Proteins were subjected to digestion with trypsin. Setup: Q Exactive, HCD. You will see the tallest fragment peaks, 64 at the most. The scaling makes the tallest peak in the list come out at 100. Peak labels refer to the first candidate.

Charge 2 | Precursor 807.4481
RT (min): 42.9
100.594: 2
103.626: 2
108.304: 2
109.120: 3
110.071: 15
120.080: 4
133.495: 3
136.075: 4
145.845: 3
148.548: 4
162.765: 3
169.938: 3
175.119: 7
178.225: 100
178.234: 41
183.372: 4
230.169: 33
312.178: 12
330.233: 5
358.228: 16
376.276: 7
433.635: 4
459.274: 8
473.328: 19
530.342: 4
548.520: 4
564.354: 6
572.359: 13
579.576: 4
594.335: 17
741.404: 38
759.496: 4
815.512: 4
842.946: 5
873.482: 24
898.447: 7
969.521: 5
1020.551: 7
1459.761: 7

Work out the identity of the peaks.
y1 +R 175.119
y6 594.335
y7 +F 741.404
b1 +[TMT6plex]-Q 358.228
b2 +T 459.274
b3 +L 572.359
b6 +VSD 873.482
b7 +F 1020.551
a1 330.233
imm(F) 120.080
whole tag 230.169

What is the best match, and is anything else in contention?
[TMT6plex]-QTLVSDFPPPAGR
Chance of being right: 99%
Next best: none

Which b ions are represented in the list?
b1, b2, b3, b6 and b7.

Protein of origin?
Rab3 GTPase-activating protein catalytic subunit (Fragments) (Rab3gap1, P69735), residues 719 to 731 (not unique: other genes encoding it, 1).

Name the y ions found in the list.
y1, y6 and y7.